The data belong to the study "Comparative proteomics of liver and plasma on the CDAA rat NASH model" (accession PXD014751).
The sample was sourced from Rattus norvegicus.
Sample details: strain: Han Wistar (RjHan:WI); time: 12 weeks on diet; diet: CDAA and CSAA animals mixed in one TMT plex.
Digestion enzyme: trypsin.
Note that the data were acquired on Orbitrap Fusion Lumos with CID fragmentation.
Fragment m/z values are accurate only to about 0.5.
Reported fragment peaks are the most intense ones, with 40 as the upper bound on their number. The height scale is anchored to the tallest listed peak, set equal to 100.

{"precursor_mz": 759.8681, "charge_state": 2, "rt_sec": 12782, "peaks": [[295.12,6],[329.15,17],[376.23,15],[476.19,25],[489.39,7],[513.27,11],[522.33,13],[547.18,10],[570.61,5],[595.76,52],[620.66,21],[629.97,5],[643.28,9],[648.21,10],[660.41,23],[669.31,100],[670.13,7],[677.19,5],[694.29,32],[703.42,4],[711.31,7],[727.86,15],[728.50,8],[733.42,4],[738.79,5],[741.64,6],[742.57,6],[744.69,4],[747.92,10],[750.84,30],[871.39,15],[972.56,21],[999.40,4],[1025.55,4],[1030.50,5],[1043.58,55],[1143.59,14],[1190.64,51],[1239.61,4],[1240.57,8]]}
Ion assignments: 329.15 (y2), 476.19 (y3), 547.18 (y4), 643.28 (b4), 648.21 (y5), 728.50 (a5), 750.84 (prec-H2O^2), 871.39 (b6), 972.56 (b7), 1025.55 (b8-H2O), 1043.58 (b8), 1190.64 (b9)
Assignment: [+229.1629]-GLNELDTAFM[+15.9949]Y - secure
Elemental formula: C65[13C]4H104N13[15N]O22S
Monoisotopic mass: 1517.7275 Da
Error: -3.8 ppm
Protein match: Aflatoxin B1 aldehyde reductase member 2 (Akr7a2, Q8CG45)
Protein positions: 75-85
Observed mass: 1517.722 Da
Residues whose order the peaks leave open: G1-E4, L5-D6, M10-Y11